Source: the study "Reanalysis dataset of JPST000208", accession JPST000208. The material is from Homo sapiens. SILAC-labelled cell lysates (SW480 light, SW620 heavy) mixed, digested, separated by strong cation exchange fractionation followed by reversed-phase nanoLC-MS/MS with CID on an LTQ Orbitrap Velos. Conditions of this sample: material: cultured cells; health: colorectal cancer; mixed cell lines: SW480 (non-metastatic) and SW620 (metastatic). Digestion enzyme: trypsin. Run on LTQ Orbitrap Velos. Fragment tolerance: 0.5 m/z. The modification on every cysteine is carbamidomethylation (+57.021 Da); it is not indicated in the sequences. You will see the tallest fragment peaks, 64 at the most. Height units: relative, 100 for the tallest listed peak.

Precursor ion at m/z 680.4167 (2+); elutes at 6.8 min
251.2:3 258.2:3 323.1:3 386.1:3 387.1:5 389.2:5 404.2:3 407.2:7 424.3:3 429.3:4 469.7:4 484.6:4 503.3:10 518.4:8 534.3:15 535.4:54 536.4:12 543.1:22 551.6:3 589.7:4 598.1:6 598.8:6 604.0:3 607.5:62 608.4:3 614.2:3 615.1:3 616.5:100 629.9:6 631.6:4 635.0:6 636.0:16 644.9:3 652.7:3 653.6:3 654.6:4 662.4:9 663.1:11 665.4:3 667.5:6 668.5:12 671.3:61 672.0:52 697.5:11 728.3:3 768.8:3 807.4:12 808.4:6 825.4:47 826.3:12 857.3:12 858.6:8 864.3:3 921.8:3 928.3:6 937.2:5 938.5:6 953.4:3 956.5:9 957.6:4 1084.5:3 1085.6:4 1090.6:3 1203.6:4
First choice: RLHKPPKVQEK
How sure: 99%
Modified residues: none; Formula: C61H106N20O15; Mass error: +3.1 ppm; Share of listed intensity explained: 51%; Protein match: Alpha-actinin-1 (ACTN1, P12814); Position in protein: 321-331
Labelled peaks: y2-H2O = 258.2, y3-H2O = 386.1, y3-NH3 = 387.1, b3-H2O = 389.2, y3 = 404.2, b3 = 407.2, y4 = 503.3, b4-NH3 = 518.4, b4 = 535.4, b4 M+1 = 536.4, b9²⁺ = 543.1, b10²⁺ = 607.5, prec-H2O²⁺ = 671.3, y6 = 728.3, y7-H2O = 807.4, y7 = 825.4, y7 M+1 = 826.3, b7 = 857.3, b8-H2O = 938.5, b8 = 956.5, b8 M+1 = 957.6, b9 = 1084.5, y9 = 1090.6, y10 = 1203.6